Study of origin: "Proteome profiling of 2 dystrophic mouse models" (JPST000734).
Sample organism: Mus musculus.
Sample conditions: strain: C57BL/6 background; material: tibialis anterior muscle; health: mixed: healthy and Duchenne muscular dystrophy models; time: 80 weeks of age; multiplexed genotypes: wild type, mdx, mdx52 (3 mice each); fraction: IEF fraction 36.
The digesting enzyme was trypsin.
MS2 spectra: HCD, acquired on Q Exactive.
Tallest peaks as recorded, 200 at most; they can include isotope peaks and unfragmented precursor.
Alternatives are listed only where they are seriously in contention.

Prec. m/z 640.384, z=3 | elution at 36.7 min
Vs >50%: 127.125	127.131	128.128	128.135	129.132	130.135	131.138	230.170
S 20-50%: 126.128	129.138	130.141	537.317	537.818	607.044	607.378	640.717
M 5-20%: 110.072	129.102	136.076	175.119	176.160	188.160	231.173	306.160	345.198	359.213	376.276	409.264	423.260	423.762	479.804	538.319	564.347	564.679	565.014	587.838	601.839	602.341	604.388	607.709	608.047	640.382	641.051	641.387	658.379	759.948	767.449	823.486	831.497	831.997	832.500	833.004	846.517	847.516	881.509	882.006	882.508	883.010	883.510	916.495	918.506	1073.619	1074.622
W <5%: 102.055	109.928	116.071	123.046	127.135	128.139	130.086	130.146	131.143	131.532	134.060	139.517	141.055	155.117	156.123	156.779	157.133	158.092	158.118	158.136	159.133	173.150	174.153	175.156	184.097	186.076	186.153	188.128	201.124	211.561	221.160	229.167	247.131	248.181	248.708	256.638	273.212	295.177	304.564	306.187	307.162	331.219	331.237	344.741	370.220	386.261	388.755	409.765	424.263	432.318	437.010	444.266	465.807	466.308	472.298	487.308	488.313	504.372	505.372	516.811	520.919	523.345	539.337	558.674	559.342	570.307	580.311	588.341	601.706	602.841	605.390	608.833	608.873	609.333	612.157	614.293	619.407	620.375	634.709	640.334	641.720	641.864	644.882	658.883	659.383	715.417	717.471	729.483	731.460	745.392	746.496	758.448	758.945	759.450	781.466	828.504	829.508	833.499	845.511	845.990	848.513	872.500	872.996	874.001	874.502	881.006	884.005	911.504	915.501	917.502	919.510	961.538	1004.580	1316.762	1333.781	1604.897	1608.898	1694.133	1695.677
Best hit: [+229.1629]-EK[+229.1629]ELDELK[+100.0160]K[+229.1629]
Reliability: fairly high
Monoisotopic mass: 1918.1231 Da
Share of listed intensity explained: 66%
Bonds covered: 8 of 8
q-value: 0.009
Precursor neutral mass: 1918.130 Da
Residues the ladder does not order: none
Fragment matches:
127.13: reporter ion
131.14: reporter ion
127.13: reporter ion
230.17: tag ion
129.13: reporter ion
128.14: reporter ion
128.13: reporter ion
130.14: reporter ion
130.14: reporter ion
537.32: b(5)²⁺
129.14: reporter ion
126.13: reporter ion
537.82: b(5)²⁺+i
640.72: precursor³⁺+i
640.38: precursor³⁺
423.26: b(3)²⁺
641.05: precursor³⁺+2i
602.34: y(7)²⁺
423.76: b(3)²⁺+i
376.28: y(1)
641.39: precursor³⁺+3i
601.84: b(6)²⁺
846.52: y(4)
359.21: b(1)
231.17: tag ion+i
1074.62: y(6)
538.32: b(5)²⁺+2i
604.39: y(2)
847.52: y(4)+i
479.80: b(4)²⁺
658.38: b(7)²⁺
1073.62: b(5)
717.47: y(3)
715.42: int(K[+229.1629]ELD)
331.22: a(1)
602.84: y(7)²⁺+i
128.14: reporter ion
605.39: y(2)+i
961.54: y(5)
424.26: b(3)²⁺+2i
634.71: precursor-NH3³⁺
828.50: y(4)-H2O
845.51: b(3)
130.15: reporter ion
848.51: y(4)+2i
102.06: Imm-E
829.51: y(4)-H2O+i
658.88: b(7)²⁺+i
127.14: reporter ion
131.14: reporter ion